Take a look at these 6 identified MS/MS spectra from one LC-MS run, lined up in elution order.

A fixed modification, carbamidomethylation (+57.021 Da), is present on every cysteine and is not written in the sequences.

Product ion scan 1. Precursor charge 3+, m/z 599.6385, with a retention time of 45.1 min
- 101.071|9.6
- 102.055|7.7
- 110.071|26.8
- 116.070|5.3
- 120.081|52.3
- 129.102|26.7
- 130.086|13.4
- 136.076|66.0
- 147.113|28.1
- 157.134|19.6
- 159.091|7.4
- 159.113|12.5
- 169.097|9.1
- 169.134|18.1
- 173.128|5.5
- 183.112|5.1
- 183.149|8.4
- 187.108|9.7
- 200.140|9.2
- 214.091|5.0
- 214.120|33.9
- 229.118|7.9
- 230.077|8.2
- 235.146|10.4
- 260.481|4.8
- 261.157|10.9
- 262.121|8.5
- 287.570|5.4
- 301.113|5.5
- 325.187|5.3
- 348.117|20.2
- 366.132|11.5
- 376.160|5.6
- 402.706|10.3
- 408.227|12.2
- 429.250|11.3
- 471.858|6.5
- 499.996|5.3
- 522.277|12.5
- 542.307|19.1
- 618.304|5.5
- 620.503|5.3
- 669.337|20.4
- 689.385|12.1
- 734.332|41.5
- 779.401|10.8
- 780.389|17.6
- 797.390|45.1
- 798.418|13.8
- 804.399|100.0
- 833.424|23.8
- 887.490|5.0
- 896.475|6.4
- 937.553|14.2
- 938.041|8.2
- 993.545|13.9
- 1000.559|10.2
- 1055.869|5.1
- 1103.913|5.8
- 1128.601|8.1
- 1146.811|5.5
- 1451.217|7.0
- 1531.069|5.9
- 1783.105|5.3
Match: SVRQAFDPVQFNFNK
Posterior probability: 99%
Precursor mass error: -3.8 ppm
Bonds covered: 11 of 14
Protein's organism: Homo sapiens
Peak labels:
- 101.071|9.6 "Imm-Q"
- 102.055|7.7 "none"
- 110.071|26.8 "none"
- 116.070|5.3 "none"
- 120.081|52.3 "Imm-F"
- 129.102|26.7 "y1-H2O"
- 130.086|13.4 "y1-NH3"
- 136.076|66.0 "none"
- 147.113|28.1 "y1"
- 157.134|19.6 "none"
- 159.091|7.4 "none"
- 159.113|12.5 "a2"
- 169.097|9.1 "b2-H2O"
- 169.134|18.1 "none"
- 173.128|5.5 "none"
- 183.112|5.1 "none"
- 183.149|8.4 "none"
- 187.108|9.7 "b2"
- 200.140|9.2 "none"
- 214.091|5.0 "none"
- 214.120|33.9 "none"
- 229.118|7.9 "none"
- 230.077|8.2 "none"
- 235.146|10.4 "none"
- 260.481|4.8 "none"
- 261.157|10.9 "y2"
- 262.121|8.5 "none"
- 287.570|5.4 "none"
- 301.113|5.5 "none"
- 325.187|5.3 "internal PVQ"
- 348.117|20.2 "none"
- 366.132|11.5 "none"
- 376.160|5.6 "none"
- 402.706|10.3 "b7(2+)"
- 408.227|12.2 "y3"
- 429.250|11.3 "none"
- 471.858|6.5 "none"
- 499.996|5.3 "none"
- 522.277|12.5 "y4"
- 542.307|19.1 "b5"
- 618.304|5.5 "none"
- 620.503|5.3 "none"
- 669.337|20.4 "y5"
- 689.385|12.1 "b6"
- 734.332|41.5 "none"
- 779.401|10.8 "none"
- 780.389|17.6 "none"
- 797.390|45.1 "y6"
- 798.418|13.8 "none"
- 804.399|100.0 "b7"
- 833.424|23.8 "none"
- 887.490|5.0 "none"
- 896.475|6.4 "y7"
- 937.553|14.2 "none"
- 938.041|8.2 "none"
- 993.545|13.9 "none"
- 1000.559|10.2 "none"
- 1055.869|5.1 "none"
- 1103.913|5.8 "none"
- 1128.601|8.1 "b10"
- 1146.811|5.5 "none"
- 1451.217|7.0 "none"
- 1531.069|5.9 "none"
- 1783.105|5.3 "none"

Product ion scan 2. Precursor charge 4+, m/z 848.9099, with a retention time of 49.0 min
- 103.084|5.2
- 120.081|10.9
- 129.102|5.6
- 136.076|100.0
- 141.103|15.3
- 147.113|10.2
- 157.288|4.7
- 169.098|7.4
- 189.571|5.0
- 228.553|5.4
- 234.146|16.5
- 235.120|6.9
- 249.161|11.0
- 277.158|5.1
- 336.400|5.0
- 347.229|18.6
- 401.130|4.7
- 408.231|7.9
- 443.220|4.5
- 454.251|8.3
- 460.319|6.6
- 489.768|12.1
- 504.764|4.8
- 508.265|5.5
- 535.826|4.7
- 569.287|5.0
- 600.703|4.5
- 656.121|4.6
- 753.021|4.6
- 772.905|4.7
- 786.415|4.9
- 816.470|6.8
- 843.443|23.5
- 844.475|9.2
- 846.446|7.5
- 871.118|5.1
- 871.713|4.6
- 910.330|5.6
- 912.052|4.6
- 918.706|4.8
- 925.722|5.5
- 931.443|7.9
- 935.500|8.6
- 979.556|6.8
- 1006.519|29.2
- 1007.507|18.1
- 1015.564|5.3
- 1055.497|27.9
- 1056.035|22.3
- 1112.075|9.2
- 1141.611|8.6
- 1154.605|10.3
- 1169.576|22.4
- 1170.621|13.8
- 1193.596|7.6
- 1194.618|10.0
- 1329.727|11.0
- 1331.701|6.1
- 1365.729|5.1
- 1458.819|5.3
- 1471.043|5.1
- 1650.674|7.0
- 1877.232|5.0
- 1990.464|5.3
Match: APSVRGQFYYISDDTPHQSYDNLNYILSK as its M+1 isotope
Posterior probability: 90%
Bonds covered: 9 of 28
Protein's organism: Homo sapiens
Peak labels:
- 103.084|5.2 "none"
- 120.081|10.9 "Imm-F"
- 129.102|5.6 "y1-H2O"
- 136.076|100.0 "Imm-Y"
- 141.103|15.3 "a2"
- 147.113|10.2 "y1"
- 157.288|4.7 "none"
- 169.098|7.4 "b2"
- 189.571|5.0 "none"
- 228.553|5.4 "none"
- 234.146|16.5 "y2"
- 235.120|6.9 "internal PH"
- 249.161|11.0 "internal YI-CO"
- 277.158|5.1 "internal YI"
- 336.400|5.0 "none"
- 347.229|18.6 "y3"
- 401.130|4.7 "none"
- 408.231|7.9 "none"
- 443.220|4.5 "none"
- 454.251|8.3 "none"
- 460.319|6.6 "y4"
- 489.768|12.1 "none"
- 504.764|4.8 "none"
- 508.265|5.5 "none"
- 535.826|4.7 "none"
- 569.287|5.0 "none"
- 600.703|4.5 "none"
- 656.121|4.6 "none"
- 753.021|4.6 "none"
- 772.905|4.7 "none"
- 786.415|4.9 "none"
- 816.470|6.8 "none"
- 843.443|23.5 "b8"
- 844.475|9.2 "none"
- 846.446|7.5 "none"
- 871.118|5.1 "none"
- 871.713|4.6 "none"
- 910.330|5.6 "none"
- 912.052|4.6 "none"
- 918.706|4.8 "none"
- 925.722|5.5 "none"
- 931.443|7.9 "none"
- 935.500|8.6 "none"
- 979.556|6.8 "none"
- 1006.519|29.2 "b9"
- 1007.507|18.1 "none"
- 1015.564|5.3 "none"
- 1055.497|27.9 "y18(2+)"
- 1056.035|22.3 "none"
- 1112.075|9.2 "none"
- 1141.611|8.6 "none"
- 1154.605|10.3 "none"
- 1169.576|22.4 "b10"
- 1170.621|13.8 "none"
- 1193.596|7.6 "none"
- 1194.618|10.0 "none"
- 1329.727|11.0 "none"
- 1331.701|6.1 "none"
- 1365.729|5.1 "none"
- 1458.819|5.3 "none"
- 1471.043|5.1 "none"
- 1650.674|7.0 "none"
- 1877.232|5.0 "none"
- 1990.464|5.3 "none"

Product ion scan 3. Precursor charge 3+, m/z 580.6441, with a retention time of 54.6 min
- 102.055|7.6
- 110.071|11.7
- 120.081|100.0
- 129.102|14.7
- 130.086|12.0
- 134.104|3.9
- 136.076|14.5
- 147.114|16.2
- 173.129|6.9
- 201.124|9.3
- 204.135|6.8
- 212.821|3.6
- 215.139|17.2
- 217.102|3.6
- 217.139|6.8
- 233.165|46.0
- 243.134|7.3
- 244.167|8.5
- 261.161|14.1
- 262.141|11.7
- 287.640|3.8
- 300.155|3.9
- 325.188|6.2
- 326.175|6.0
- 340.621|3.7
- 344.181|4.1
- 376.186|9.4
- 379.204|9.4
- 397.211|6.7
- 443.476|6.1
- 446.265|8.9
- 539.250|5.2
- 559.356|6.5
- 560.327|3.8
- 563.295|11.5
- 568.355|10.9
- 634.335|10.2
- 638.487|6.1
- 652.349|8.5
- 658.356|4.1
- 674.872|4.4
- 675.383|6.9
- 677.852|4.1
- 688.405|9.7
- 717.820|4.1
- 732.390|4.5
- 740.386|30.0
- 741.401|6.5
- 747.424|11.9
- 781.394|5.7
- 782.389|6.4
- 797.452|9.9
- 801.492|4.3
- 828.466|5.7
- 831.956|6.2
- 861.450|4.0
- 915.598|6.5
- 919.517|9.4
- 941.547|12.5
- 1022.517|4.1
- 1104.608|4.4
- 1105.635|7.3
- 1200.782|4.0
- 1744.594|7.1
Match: FLMLNRAIELYNDK
Posterior probability: 90%
Precursor mass error: +1.6 ppm
Bonds covered: 6 of 13
Protein's organism: Homo sapiens
Peak labels:
- 102.055|7.6 "Imm-E"
- 110.071|11.7 "none"
- 120.081|100.0 "Imm-F"
- 129.102|14.7 "y1-H2O"
- 130.086|12.0 "y1-NH3"
- 134.104|3.9 "none"
- 136.076|14.5 "Imm-Y"
- 147.114|16.2 "y1"
- 173.129|6.9 "none"
- 201.124|9.3 "none"
- 204.135|6.8 "none"
- 212.821|3.6 "none"
- 215.139|17.2 "internal IE-CO"
- 217.102|3.6 "none"
- 217.139|6.8 "none"
- 233.165|46.0 "a2"
- 243.134|7.3 "internal IE"
- 244.167|8.5 "none"
- 261.161|14.1 "b2"
- 262.141|11.7 "y2"
- 287.640|3.8 "none"
- 300.155|3.9 "none"
- 325.188|6.2 "none"
- 326.175|6.0 "none"
- 340.621|3.7 "none"
- 344.181|4.1 "none"
- 376.186|9.4 "y3"
- 379.204|9.4 "none"
- 397.211|6.7 "none"
- 443.476|6.1 "none"
- 446.265|8.9 "none"
- 539.250|5.2 "y4"
- 559.356|6.5 "none"
- 560.327|3.8 "none"
- 563.295|11.5 "none"
- 568.355|10.9 "none"
- 634.335|10.2 "none"
- 638.487|6.1 "none"
- 652.349|8.5 "none"
- 658.356|4.1 "none"
- 674.872|4.4 "y11(2+)"
- 675.383|6.9 "none"
- 677.852|4.1 "none"
- 688.405|9.7 "none"
- 717.820|4.1 "none"
- 732.390|4.5 "none"
- 740.386|30.0 "y12(2+)"
- 741.401|6.5 "none"
- 747.424|11.9 "none"
- 781.394|5.7 "none"
- 782.389|6.4 "none"
- 797.452|9.9 "none"
- 801.492|4.3 "none"
- 828.466|5.7 "b7-H2O"
- 831.956|6.2 "none"
- 861.450|4.0 "none"
- 915.598|6.5 "none"
- 919.517|9.4 "none"
- 941.547|12.5 "b8-H2O"
- 1022.517|4.1 "none"
- 1104.608|4.4 "none"
- 1105.635|7.3 "none"
- 1200.782|4.0 "none"
- 1744.594|7.1 "none"

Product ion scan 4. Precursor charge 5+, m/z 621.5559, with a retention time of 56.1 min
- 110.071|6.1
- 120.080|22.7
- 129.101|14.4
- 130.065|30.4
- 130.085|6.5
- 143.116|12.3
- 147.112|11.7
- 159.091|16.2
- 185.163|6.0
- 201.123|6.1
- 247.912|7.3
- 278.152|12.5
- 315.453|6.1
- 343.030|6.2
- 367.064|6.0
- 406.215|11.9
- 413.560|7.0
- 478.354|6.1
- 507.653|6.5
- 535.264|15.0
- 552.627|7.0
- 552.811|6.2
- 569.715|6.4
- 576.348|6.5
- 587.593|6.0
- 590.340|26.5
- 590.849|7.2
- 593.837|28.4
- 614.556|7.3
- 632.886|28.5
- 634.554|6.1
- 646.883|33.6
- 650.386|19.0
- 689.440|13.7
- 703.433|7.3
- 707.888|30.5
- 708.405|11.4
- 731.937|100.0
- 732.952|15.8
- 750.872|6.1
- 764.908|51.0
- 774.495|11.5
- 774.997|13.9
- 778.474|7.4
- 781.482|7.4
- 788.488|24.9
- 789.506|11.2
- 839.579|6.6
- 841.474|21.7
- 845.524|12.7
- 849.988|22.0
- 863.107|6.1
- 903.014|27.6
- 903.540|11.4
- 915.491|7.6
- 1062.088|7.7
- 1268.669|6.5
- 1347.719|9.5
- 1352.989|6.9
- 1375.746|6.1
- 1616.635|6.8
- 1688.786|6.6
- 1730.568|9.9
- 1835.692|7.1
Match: ILLRFRHENIIGINDIIRAPTIEQMK
Posterior probability: 90%
Precursor mass error: -1.8 ppm
Bonds covered: 12 of 25
Protein's organism: Homo sapiens
Peak labels:
- 110.071|6.1 "Imm-H"
- 120.080|22.7 "Imm-F"
- 129.101|14.4 "y1-H2O"
- 130.065|30.4 "none"
- 130.085|6.5 "y1-NH3"
- 143.116|12.3 "none"
- 147.112|11.7 "y1"
- 159.091|16.2 "none"
- 185.163|6.0 "none"
- 201.123|6.1 "none"
- 247.912|7.3 "none"
- 278.152|12.5 "y2"
- 315.453|6.1 "none"
- 343.030|6.2 "none"
- 367.064|6.0 "none"
- 406.215|11.9 "y3"
- 413.560|7.0 "none"
- 478.354|6.1 "b4-H2O"
- 507.653|6.5 "none"
- 535.264|15.0 "y4"
- 552.627|7.0 "none"
- 552.811|6.2 "none"
- 569.715|6.4 "none"
- 576.348|6.5 "none"
- 587.593|6.0 "none"
- 590.340|26.5 "b9(2+)"
- 590.849|7.2 "none"
- 593.837|28.4 "y10(2+)"
- 614.556|7.3 "none"
- 632.886|28.5 "none"
- 634.554|6.1 "none"
- 646.883|33.6 "b10(2+)"
- 650.386|19.0 "y11(2+)"
- 689.440|13.7 "none"
- 703.433|7.3 "b11(2+)"
- 707.888|30.5 "y12(2+)"
- 708.405|11.4 "none"
- 731.937|100.0 "b12(2+)"
- 732.952|15.8 "none"
- 750.872|6.1 "none"
- 764.908|51.0 "y13(2+)"
- 774.495|11.5 "none"
- 774.997|13.9 "none"
- 778.474|7.4 "none"
- 781.482|7.4 "none"
- 788.488|24.9 "b13(2+)"
- 789.506|11.2 "none"
- 839.579|6.6 "none"
- 841.474|21.7 "none"
- 845.524|12.7 "none"
- 849.988|22.0 "none"
- 863.107|6.1 "none"
- 903.014|27.6 "b15(2+)"
- 903.540|11.4 "none"
- 915.491|7.6 "none"
- 1062.088|7.7 "none"
- 1268.669|6.5 "none"
- 1347.719|9.5 "none"
- 1352.989|6.9 "none"
- 1375.746|6.1 "none"
- 1616.635|6.8 "none"
- 1688.786|6.6 "none"
- 1730.568|9.9 "none"
- 1835.692|7.1 "none"

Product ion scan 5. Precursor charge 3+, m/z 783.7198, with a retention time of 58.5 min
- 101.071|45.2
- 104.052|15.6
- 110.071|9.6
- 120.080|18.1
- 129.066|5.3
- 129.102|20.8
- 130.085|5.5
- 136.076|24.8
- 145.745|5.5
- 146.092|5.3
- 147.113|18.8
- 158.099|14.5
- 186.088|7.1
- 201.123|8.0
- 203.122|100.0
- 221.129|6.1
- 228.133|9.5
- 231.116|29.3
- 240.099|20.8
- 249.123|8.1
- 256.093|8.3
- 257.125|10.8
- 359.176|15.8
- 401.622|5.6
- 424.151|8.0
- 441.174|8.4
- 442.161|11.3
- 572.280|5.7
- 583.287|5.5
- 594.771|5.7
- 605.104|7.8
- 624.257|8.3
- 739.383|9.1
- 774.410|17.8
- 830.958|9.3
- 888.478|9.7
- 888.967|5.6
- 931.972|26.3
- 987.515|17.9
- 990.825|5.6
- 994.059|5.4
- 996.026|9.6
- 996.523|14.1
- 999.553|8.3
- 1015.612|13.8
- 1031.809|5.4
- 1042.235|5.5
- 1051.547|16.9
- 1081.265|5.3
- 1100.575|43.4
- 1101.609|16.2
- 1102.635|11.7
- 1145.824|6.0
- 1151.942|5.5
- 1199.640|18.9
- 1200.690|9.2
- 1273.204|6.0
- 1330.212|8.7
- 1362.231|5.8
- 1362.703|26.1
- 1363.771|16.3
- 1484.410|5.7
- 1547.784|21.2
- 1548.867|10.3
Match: MVQQSDLGQYVTFLRSFSDK
Posterior probability: 90%
Precursor mass error: -4.0 ppm
Bonds covered: 9 of 19
Protein's organism: Homo sapiens
Peak labels:
- 101.071|45.2 "Imm-Q"
- 104.052|15.6 "Imm-M"
- 110.071|9.6 "none"
- 120.080|18.1 "Imm-F"
- 129.066|5.3 "none"
- 129.102|20.8 "y1-H2O"
- 130.085|5.5 "y1-NH3"
- 136.076|24.8 "Imm-Y"
- 145.745|5.5 "none"
- 146.092|5.3 "none"
- 147.113|18.8 "y1"
- 158.099|14.5 "none"
- 186.088|7.1 "internal GQ"
- 201.123|8.0 "internal VT"
- 203.122|100.0 "a2"
- 221.129|6.1 "internal TF-CO"
- 228.133|9.5 "internal VQ"
- 231.116|29.3 "b2"
- 240.099|20.8 "none"
- 249.123|8.1 "internal TF"
- 256.093|8.3 "none"
- 257.125|10.8 "internal QQ"
- 359.176|15.8 "b3"
- 401.622|5.6 "none"
- 424.151|8.0 "none"
- 441.174|8.4 "none"
- 442.161|11.3 "none"
- 572.280|5.7 "none"
- 583.287|5.5 "none"
- 594.771|5.7 "none"
- 605.104|7.8 "none"
- 624.257|8.3 "none"
- 739.383|9.1 "y6"
- 774.410|17.8 "y13(2+)"
- 830.958|9.3 "none"
- 888.478|9.7 "none"
- 888.967|5.6 "none"
- 931.972|26.3 "y16(2+)"
- 987.515|17.9 "none"
- 990.825|5.6 "none"
- 994.059|5.4 "none"
- 996.026|9.6 "none"
- 996.523|14.1 "none"
- 999.553|8.3 "none"
- 1015.612|13.8 "none"
- 1031.809|5.4 "none"
- 1042.235|5.5 "none"
- 1051.547|16.9 "none"
- 1081.265|5.3 "none"
- 1100.575|43.4 "y9"
- 1101.609|16.2 "none"
- 1102.635|11.7 "none"
- 1145.824|6.0 "none"
- 1151.942|5.5 "none"
- 1199.640|18.9 "y10"
- 1200.690|9.2 "none"
- 1273.204|6.0 "none"
- 1330.212|8.7 "none"
- 1362.231|5.8 "none"
- 1362.703|26.1 "y11"
- 1363.771|16.3 "none"
- 1484.410|5.7 "none"
- 1547.784|21.2 "y13"
- 1548.867|10.3 "none"

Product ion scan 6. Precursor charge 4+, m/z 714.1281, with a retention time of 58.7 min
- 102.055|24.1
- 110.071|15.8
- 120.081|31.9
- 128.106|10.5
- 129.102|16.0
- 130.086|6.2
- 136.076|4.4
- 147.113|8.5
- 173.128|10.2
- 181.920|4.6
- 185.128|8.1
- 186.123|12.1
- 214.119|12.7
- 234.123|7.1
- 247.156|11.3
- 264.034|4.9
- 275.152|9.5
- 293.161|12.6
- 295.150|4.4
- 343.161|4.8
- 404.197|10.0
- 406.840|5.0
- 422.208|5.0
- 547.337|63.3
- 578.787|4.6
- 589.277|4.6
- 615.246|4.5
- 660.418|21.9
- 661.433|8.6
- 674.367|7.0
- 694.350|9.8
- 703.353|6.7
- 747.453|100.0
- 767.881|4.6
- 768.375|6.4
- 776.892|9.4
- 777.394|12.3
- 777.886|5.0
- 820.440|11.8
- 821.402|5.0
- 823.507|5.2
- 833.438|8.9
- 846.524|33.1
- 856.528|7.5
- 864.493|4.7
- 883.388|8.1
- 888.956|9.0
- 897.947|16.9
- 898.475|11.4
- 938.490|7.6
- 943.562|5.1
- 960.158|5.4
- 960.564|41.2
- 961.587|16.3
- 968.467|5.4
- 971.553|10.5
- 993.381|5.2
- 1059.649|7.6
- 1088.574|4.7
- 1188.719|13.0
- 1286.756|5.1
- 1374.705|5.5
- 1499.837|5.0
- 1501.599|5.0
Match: [Acetyl]-LHEWTKPENLDFIEVNVSLPRFK
Posterior probability: 99%
Precursor mass error: -1.0 ppm
Bonds covered: 11 of 22
Protein's organism: Homo sapiens
Peak labels:
- 102.055|24.1 "Imm-E"
- 110.071|15.8 "Imm-H"
- 120.081|31.9 "Imm-F"
- 128.106|10.5 "a1"
- 129.102|16.0 "y1-H2O"
- 130.086|6.2 "y1-NH3"
- 136.076|4.4 "none"
- 147.113|8.5 "y1"
- 173.128|10.2 "none"
- 181.920|4.6 "none"
- 185.128|8.1 "none"
- 186.123|12.1 "internal VN-CO"
- 214.119|12.7 "internal VN"
- 234.123|7.1 "none"
- 247.156|11.3 "none"
- 264.034|4.9 "none"
- 275.152|9.5 "b2-H2O"
- 293.161|12.6 "b2"
- 295.150|4.4 "none"
- 343.161|4.8 "internal NLD"
- 404.197|10.0 "b3-H2O"
- 406.840|5.0 "none"
- 422.208|5.0 "b3"
- 547.337|63.3 "y4"
- 578.787|4.6 "none"
- 589.277|4.6 "b9(2+)"
- 615.246|4.5 "none"
- 660.418|21.9 "y5"
- 661.433|8.6 "none"
- 674.367|7.0 "none"
- 694.350|9.8 "none"
- 703.353|6.7 "b11(2+)"
- 747.453|100.0 "y6"
- 767.881|4.6 "b12-H2O(2+)"
- 768.375|6.4 "b12-NH3(2+)"
- 776.892|9.4 "none"
- 777.394|12.3 "none"
- 777.886|5.0 "none"
- 820.440|11.8 "none"
- 821.402|5.0 "none"
- 823.507|5.2 "none"
- 833.438|8.9 "none"
- 846.524|33.1 "y7"
- 856.528|7.5 "none"
- 864.493|4.7 "none"
- 883.388|8.1 "none"
- 888.956|9.0 "none"
- 897.947|16.9 "b14(2+)"
- 898.475|11.4 "none"
- 938.490|7.6 "none"
- 943.562|5.1 "none"
- 960.158|5.4 "none"
- 960.564|41.2 "y8"
- 961.587|16.3 "none"
- 968.467|5.4 "none"
- 971.553|10.5 "none"
- 993.381|5.2 "none"
- 1059.649|7.6 "y9"
- 1088.574|4.7 "none"
- 1188.719|13.0 "none"
- 1286.756|5.1 "none"
- 1374.705|5.5 "none"
- 1499.837|5.0 "none"
- 1501.599|5.0 "none"

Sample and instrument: organism=Homo sapiens. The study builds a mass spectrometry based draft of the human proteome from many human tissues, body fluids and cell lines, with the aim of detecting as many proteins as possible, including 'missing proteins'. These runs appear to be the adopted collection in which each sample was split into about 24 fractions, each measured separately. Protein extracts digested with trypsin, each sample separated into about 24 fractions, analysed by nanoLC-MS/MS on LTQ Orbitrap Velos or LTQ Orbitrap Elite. Digestion enzyme: trypsin. Fragmentation technique: HCD.